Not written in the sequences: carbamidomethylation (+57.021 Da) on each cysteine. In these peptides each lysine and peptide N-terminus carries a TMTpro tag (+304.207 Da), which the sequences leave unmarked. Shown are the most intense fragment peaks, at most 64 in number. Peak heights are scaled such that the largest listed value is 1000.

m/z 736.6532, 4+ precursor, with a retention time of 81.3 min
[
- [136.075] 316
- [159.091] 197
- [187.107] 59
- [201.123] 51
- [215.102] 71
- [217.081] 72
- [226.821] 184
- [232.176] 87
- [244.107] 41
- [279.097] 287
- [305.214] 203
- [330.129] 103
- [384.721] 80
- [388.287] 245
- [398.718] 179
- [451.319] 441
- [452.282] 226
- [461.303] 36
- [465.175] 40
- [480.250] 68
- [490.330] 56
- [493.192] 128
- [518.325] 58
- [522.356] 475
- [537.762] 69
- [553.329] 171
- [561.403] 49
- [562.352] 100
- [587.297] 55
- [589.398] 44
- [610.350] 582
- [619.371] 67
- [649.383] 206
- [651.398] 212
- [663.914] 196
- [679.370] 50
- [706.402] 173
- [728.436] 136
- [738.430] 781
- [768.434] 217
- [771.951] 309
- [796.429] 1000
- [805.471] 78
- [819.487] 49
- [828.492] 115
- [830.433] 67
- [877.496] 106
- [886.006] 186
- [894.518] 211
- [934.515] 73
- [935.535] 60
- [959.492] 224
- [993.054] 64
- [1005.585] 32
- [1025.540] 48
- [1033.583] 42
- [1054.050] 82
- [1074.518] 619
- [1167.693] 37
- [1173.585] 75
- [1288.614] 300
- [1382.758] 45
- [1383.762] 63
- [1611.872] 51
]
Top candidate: FTGWYDVDLSEKGVSEAK
ID confidence: 99%
Competing matches: none close
Modifications: only the fixed ones
Calculated monoisotopic mass: 2942.5847 Da
Share of listed intensity explained: 85%
Bond coverage: 17 of 17
Peaks accounted for:
451.319	y1
522.356	y2
651.398	y3
738.430	y4
894.518	y6
663.914	y7^2
728.436	y8^2
771.951	y9^2
828.492	y10^2
886.006	y11^2
935.535	y12^2
993.054	y13^2
452.282	b1
553.329	b2
610.350	b3
796.429	b4
959.492	b5
1074.518	b6
1173.585	b7
1288.614	b8
1025.540	b12^2
1054.050	b13^2
819.487	y5-H2O
877.496	y6-NH3
768.434	a4
187.107	int(VS)
201.123	int(LS)
215.102	int(DV)
217.081	int(SE)
244.107	int(GW)
279.097	int(YD)
330.129	int(DVD)
465.175	int(WYD)
490.330	int(KG)
493.192	int(YDVD)
562.352	int(EK)
589.398	int(KGV)
619.371	int(EKG)
649.383	int(SEK)
706.402	int(SEKG)
136.075	Imm-Y
159.091	Imm-W
305.214	cleaved tag

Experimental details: Digestion enzyme: trypsin. Instrument: Orbitrap Fusion Lumos.